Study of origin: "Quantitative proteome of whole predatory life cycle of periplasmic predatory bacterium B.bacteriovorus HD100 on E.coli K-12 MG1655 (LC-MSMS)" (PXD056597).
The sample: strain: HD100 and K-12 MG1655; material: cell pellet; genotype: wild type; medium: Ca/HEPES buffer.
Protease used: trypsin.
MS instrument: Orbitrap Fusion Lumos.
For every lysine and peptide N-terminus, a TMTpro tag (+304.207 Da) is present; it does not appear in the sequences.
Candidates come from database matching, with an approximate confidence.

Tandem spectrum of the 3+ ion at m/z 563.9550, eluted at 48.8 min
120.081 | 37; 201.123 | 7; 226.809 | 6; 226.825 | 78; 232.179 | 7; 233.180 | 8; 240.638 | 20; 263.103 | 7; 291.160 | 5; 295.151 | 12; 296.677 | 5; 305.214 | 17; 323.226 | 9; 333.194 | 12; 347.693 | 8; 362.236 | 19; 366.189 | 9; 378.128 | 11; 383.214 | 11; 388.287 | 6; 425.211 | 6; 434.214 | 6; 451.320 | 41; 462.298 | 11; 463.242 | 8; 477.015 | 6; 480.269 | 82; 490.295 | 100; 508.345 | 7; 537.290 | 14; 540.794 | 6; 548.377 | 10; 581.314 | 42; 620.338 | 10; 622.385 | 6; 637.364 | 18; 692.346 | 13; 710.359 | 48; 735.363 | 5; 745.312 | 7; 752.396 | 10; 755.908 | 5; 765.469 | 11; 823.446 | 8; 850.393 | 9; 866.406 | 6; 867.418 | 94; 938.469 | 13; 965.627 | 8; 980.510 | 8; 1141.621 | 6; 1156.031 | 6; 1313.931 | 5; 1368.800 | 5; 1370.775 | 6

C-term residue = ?
The residue is arginine (R).

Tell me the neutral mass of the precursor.
By the relation M = (m/z − 1.00728) × 3, M is 1688.843 Da.

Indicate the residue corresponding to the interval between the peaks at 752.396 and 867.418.
Delta = 115.022; match: aspartate (D) (residue mass 115.027).

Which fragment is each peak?
383.21 y3 +AHR | 480.27 y4 +P | 240.64 y4²⁺ | 581.31 y5 +T | 291.16 y5²⁺ | 710.36 y6 +E | 823.45 y7 +L | 938.47 y8 +D | 362.24 b1 +G | 490.30 b2 +Q | 637.36 b3 +F | 752.40 b4 +D | 867.42 b5 +D | 980.51 b6 +L | 295.15 y2-NH3 | 366.19 y3-NH3 | 463.24 y4-NH3 | 692.35 y6-H2O | 620.34 b3-NH3 | 735.36 b4-NH3 | 850.39 b5-NH3 | 462.30 a2 | 263.10 internal FD | 378.13 internal FDD | 120.08 Imm-F | 305.21 whole tag

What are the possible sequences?
1) GQFDDLETPAHR [0.99]

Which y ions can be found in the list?
y3, y4, y5, y6, y7 and y8.

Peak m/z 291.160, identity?
The signal at m/z 291.160 corresponds to y5²⁺, namely the last 5 residues (TPAHR), charge 2+.